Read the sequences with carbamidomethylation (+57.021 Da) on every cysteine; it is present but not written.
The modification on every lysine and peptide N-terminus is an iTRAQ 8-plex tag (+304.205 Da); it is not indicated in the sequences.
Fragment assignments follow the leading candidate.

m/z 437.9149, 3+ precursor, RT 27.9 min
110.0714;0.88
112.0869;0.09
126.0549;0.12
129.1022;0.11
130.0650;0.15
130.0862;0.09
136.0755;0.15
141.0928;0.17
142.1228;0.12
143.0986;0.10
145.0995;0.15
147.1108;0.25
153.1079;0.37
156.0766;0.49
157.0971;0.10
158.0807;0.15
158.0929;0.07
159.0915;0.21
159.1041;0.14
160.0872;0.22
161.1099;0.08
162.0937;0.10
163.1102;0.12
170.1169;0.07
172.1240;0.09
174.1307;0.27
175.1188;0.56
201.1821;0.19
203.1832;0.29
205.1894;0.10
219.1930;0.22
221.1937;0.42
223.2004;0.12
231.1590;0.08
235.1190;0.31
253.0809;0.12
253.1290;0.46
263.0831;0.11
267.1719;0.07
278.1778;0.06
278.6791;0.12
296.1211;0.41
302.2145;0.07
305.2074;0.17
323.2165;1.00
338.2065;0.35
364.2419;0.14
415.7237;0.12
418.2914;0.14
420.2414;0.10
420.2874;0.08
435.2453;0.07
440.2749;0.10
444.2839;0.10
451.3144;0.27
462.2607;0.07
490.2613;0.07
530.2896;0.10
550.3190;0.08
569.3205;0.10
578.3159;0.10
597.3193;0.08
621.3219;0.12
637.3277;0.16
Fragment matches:
175.1188: y1+
338.2065: b3++
637.3277: y5+
569.3205: b7++
112.0869: immonium R-NH3
231.1590: b1++
490.2613: y4+
462.2607: b5++
158.0929: y1-NH3+
Call: RVDFTVDR
Certainty: 70%
Precursor neutral mass: 1310.723 Da

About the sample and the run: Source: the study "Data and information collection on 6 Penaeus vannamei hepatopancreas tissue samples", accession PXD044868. Sampled organism(s): Penaeus vannamei. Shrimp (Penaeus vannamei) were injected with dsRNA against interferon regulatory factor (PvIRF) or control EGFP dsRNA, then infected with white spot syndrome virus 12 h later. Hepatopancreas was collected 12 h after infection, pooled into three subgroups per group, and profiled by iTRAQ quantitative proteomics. The sample: material: hepatopancreas; treatment: white spot syndrome virus infection; time: 12 h post infection. Digestion protease: trypsin. Instrument: Q Exactive HF.